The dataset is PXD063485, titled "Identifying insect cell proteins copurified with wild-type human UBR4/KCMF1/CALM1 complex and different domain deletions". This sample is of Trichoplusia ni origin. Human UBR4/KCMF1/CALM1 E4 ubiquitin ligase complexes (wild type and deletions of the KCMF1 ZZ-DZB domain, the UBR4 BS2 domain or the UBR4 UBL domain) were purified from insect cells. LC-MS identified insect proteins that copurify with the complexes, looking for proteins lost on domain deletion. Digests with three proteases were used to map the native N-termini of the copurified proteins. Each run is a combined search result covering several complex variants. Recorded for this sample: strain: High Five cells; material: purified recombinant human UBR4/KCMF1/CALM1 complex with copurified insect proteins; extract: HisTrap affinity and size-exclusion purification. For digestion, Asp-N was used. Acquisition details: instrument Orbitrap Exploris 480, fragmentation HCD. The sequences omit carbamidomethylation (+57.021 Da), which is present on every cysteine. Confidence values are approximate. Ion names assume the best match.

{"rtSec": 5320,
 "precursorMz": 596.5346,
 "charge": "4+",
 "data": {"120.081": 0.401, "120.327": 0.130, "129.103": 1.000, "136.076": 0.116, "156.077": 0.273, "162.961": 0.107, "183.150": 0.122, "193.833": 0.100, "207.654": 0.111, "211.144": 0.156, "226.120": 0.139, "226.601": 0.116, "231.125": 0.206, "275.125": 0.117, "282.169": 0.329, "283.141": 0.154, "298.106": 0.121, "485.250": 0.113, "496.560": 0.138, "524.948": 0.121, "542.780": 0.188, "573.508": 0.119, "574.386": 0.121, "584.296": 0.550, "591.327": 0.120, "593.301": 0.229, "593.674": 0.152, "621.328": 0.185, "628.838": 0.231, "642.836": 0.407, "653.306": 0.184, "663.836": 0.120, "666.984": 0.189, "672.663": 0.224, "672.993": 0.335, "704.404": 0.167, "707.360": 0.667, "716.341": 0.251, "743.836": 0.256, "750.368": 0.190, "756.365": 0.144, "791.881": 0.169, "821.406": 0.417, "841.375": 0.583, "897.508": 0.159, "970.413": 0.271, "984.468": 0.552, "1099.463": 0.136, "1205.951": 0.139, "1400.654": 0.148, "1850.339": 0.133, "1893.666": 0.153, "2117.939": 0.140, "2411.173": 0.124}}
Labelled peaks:
653.306  y(5)
841.375  y(7)
970.413  y(8)
1099.463  y(9)
542.780  b(9) 2+
593.301  b(10) 2+
642.836  b(11) 2+
707.360  b(12) 2+
672.663  b(17) 3+
716.341  b(18) 3+
584.296  b(10)-H2O 2+
791.881  b(14)-NH3 2+
120.081  F immonium
672.993  b(17) 3+ M+1
Interpretation: DRRKDGVQETVEEGMERMFA
How sure: highly likely, 90%
Competing matches: none in contention
Modified residues: none; Backbone bonds with an ion: 8 of 19; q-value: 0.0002; Protein match: Uncharacterized protein LOC113502290 isoform X1 (LOC113502290, A0A7E5WHH4); Position in protein: 763-782; Observed mass: 2382.109 Da; Order not shown by the fragments: D1-E9, G14-M15, E16-R17, F19-A20